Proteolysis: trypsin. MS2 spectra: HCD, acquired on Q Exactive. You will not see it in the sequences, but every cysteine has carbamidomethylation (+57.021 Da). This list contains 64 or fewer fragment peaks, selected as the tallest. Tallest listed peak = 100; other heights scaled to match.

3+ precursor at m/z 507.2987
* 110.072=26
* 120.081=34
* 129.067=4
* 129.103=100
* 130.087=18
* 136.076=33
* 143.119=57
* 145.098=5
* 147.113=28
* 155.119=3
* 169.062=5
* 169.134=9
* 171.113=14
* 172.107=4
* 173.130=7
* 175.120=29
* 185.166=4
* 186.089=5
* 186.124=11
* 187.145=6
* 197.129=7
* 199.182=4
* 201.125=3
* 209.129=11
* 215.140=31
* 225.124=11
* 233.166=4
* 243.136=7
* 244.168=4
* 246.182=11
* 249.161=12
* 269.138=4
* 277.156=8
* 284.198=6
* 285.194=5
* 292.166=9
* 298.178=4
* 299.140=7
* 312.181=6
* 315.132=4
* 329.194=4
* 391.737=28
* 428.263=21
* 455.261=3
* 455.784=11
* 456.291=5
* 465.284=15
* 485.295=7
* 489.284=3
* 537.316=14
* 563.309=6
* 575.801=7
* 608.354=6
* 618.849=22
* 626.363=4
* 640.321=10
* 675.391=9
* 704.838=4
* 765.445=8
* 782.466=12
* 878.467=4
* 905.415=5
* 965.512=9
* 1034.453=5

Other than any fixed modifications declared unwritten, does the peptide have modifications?
No modification to report.

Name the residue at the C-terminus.
Arginine, symbol R.

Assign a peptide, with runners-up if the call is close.
GIIYYKPVTPGRR
How sure: 99%
Runners-up: none

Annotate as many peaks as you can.
a2+ (143.119) | Y immonium (136.076) | y1+ (175.120) | y7++ (391.737) | y10++ (618.849) | y9++ (537.316) | b2+ (171.113) | y7+ (782.466) | y8++ (455.784) | y11++ (675.391) | y7-NH3+ (765.445) | y4+ (485.295) | int(PVTPGR) (608.354) | b3+ (284.198) | int(PVT) (298.178)

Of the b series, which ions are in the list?
b2 and b3.